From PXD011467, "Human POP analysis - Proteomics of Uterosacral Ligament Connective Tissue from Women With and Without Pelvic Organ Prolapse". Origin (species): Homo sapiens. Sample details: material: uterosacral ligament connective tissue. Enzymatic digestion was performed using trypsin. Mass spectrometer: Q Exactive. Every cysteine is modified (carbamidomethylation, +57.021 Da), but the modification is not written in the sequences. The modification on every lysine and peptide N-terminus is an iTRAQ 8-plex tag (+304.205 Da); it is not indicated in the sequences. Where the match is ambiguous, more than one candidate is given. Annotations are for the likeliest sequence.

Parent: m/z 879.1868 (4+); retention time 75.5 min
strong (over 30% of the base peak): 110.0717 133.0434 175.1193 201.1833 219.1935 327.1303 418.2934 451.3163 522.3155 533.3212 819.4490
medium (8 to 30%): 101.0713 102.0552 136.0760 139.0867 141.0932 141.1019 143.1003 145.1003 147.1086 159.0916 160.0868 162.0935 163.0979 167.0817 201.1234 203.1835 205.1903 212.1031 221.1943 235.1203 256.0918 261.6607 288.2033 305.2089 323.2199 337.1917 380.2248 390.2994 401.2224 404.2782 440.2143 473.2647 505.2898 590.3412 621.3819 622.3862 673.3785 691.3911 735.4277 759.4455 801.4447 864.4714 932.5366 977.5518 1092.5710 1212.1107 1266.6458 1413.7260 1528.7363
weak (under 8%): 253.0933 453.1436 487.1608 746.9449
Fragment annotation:
101.0713 → Imm-Q
102.0552 → Imm-E
110.0717 → Imm-H
133.0434 → Imm-C(cam)
175.1193 → y1
212.1031 → int. PN
235.1203 → int. PH
253.0933 → int. HD
261.6607 → y4²⁺
288.2033 → y2
327.1303 → int. PND
390.2994 → a1
418.2934 → b1
440.2143 → int. PNDL
487.1608 → int. CPND
505.2898 → y4-NH3
522.3155 → y4
533.3212 → b2
590.3412 → b3
621.3819 → y5
673.3785 → b4-H2O
691.3911 → b4
735.4277 → y6
801.4447 → b5-H2O
819.4490 → b5
864.4714 → y7
932.5366 → b6
977.5518 → y8
1092.5710 → b7
1266.6458 → y11
1413.7260 → y12
1528.7363 → y13
Likeliest peptide: IN(deam)GTQICPNDLVAFHDFSSDLENVPHLR
Certainty: firm
Modifications: deamidation on N2
Formula: C147[13C]7H237N42[15N]O49S
Monoisotopic mass: 3512.7301 Da
Explained intensity: 62%
Protein's organism: Homo sapiens
Observed mass: 3512.718 Da